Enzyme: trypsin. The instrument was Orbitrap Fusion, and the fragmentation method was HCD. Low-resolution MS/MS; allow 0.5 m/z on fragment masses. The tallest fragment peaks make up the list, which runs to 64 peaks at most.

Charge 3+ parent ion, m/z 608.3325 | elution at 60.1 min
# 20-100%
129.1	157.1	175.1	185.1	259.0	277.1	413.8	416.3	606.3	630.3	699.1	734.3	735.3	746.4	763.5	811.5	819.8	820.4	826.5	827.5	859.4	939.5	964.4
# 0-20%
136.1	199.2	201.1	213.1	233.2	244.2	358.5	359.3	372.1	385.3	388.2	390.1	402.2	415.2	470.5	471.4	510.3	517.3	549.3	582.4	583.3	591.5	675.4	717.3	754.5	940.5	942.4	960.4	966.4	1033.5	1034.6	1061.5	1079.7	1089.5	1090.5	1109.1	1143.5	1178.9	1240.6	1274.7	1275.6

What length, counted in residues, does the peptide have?
15 residues long.

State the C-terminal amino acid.
Arginine, i.e. R.

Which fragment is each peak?
820.4 -> y13²⁺, 157.1 -> a2 or y1-H2O, 606.3 -> y5, 185.1 -> b2, 734.3 -> y6, 763.5 -> y12²⁺, 175.1 -> y1, 859.4 -> b7, 964.4 -> y8, 746.4 -> b6, 735.3 -> y6 M+1, 699.1 -> y11²⁺, 549.3 -> y4, 402.2 -> y3, 136.1 -> imm. Y, 1089.5 -> b9, 754.5 -> y12-H2O²⁺, 717.3 -> y6-NH3, 960.4 -> b8, 385.3 -> y3-NH3, 583.3 -> b5, 1274.7 -> b11, 1275.6 -> b11 M+1, 1240.6 -> y10

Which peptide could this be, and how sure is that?
ALLERYLTEQGFQVR (0.99)

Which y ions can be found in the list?
y1, y3, y4, y5, y6, y8, y10, y11, y12 and y13.

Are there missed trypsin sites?
The missed-cleavage count is 1, with no cut after R5.

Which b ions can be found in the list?
b2, b5, b6, b7, b8, b9 and b11.

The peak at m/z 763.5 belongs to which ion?
The m/z 763.5 peak is y12²⁺, meaning the last 12 residues (ERYLTEQGFQVR), charge 2+.